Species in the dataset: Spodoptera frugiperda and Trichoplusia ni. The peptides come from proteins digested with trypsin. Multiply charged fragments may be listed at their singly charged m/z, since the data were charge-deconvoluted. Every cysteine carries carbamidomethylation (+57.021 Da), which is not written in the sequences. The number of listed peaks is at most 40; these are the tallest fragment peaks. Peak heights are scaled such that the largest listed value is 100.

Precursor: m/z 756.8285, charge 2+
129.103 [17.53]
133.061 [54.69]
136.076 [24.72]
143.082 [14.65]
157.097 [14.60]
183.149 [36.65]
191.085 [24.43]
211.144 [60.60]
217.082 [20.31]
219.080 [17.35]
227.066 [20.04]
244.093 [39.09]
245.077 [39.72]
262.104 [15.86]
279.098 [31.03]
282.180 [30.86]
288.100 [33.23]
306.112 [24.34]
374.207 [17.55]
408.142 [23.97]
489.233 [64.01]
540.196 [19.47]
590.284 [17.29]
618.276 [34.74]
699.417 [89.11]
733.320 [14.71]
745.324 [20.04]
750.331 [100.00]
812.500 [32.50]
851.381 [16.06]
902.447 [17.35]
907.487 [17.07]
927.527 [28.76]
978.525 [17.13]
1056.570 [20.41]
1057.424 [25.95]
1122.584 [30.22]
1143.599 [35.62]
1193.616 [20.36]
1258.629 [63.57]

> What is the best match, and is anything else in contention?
{"SMSLGDATPLYDEN": "99%"}

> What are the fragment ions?
133.06: y1
262.10: y2
540.20: y4
750.33: y6
851.38: y7
219.08: b2
306.11: b3
244.09: y2-H2O
245.08: y2-NH3
288.10: b3-H2O
745.32: b8-H2O
191.09: a2
374.21: int(PLY)
408.14: int(YDE)
489.23: int(PLYD)
618.28: int(PLYDE)
136.08: imm Y

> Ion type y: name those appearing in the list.
y1, y2, y4, y6 and y7.